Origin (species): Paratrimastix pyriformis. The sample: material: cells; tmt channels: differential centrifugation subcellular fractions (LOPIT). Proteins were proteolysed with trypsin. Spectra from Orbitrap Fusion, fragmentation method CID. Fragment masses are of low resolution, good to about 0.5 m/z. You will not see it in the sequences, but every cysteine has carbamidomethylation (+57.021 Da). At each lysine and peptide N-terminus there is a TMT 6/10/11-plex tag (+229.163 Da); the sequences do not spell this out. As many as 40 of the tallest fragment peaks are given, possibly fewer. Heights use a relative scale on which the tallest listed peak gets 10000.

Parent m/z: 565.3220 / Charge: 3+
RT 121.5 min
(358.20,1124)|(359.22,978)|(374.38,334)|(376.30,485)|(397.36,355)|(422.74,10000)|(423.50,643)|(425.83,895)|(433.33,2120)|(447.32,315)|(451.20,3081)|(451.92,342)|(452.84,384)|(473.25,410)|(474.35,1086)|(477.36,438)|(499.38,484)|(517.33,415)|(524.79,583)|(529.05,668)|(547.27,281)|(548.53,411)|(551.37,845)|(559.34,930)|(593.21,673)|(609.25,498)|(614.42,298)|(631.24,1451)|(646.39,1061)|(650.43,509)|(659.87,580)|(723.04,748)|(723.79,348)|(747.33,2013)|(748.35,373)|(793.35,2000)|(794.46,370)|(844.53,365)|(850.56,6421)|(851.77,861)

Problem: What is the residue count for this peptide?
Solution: Residue count: 12.

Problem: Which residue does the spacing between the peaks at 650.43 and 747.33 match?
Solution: They sit 96.90 apart, and that matches proline (P) (residue mass 97.05).

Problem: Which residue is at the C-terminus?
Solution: K, lysine.

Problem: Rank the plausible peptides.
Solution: GVLFFGPPGCGK (confident)

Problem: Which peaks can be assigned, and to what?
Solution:
a2+ or y1-H2O+	358.20
y1+	376.30
y6++	422.74
b6++	425.83
y2+	433.33
y7++	451.20
b7++	474.35
b3+	499.38
y8++	524.79
b9++	551.37
precursor-H2O+++	559.34
b10++	631.24
b4+	646.39
y4+	650.43
b11++	659.87
y5+	747.33
y5+ 13C	748.35
y6+	844.53
b6+	850.56

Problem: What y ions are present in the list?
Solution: y1, y2, y4, y5, y6, y7 and y8.

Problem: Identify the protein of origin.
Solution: Cell division control protein 48 E (PAPYR_6990, A0ABQ8UE22), residues 579 to 590.

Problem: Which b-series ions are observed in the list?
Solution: b3, b4, b6, b7, b9, b10 and b11.

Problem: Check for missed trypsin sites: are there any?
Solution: No missed cleavages.